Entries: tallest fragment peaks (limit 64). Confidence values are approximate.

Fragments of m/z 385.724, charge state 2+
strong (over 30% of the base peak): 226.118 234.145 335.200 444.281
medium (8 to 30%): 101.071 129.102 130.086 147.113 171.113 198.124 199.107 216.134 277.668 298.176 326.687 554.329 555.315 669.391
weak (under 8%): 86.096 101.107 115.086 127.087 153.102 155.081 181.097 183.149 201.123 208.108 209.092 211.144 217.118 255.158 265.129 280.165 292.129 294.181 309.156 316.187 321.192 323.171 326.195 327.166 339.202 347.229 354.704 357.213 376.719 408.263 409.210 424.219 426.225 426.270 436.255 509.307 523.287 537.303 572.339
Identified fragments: y1 = 147.113, y2 = 234.145, y3 = 347.229, y4 = 444.281, y5 = 572.339, y6 = 669.391, y6^2+ = 335.200, b2 = 199.107, b3 = 327.166, b4 = 424.219, b5 = 537.303, y1-18 = 129.102, y1-17 = 130.086, y2-18 = 216.134, y2-17 = 217.118, y4-18 = 426.270, y5-18 = 554.329, y5-17 = 555.315, y5-18^2+ = 277.668, y6-18^2+ = 326.195, y6-17^2+ = 326.687, b2-18 = 181.097, b3-18 = 309.156, a2 = 171.113, a5 = 509.307, parent-18^2+ = 376.719, PI-28 internal = 183.149, PQ-28 internal = 198.124, IS internal = 201.123, PI internal = 211.144, PQ internal = 226.118, PIS-18 internal = 280.165, PIS internal = 298.176, PQP internal = 323.171, QPI internal = 339.202, PQPI internal = 436.255, PQPIS internal = 523.287, immonium L/I = 86.096, immonium Q = 101.071, immonium K = 101.107
Candidates:
  TPQPISK | high
Modifications: none; Intensity explained: 93%; Precursor neutral mass: 769.433 Da

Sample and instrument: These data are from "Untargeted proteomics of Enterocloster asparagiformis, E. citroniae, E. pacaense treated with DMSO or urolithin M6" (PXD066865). Study of urolithin metabolism by gut Enterocloster species. Cultures of E. asparagiformis, E. citroniae and E. pacaense were treated with urolithin M6 or DMSO vehicle, and untargeted proteomics was used to find proteins induced by the urolithin, leading to a 10-hydroxy urolithin dehydroxylase operon (uxd). Anaerobic cultures treated 4 h with 50 µM urolithin M6 or DMSO; cells pelleted, PBS-washed, sonicated in Tris/NaCl lysis buffer with protease inhibitors; soluble proteins analysed by untargeted LC-MS/MS on an Orbitrap Fusion. Recorded for this sample: material: cell lysate; treatment: vehicle (DMSO); time: 4 h. The protease used was trypsin. Spectra from Orbitrap Fusion.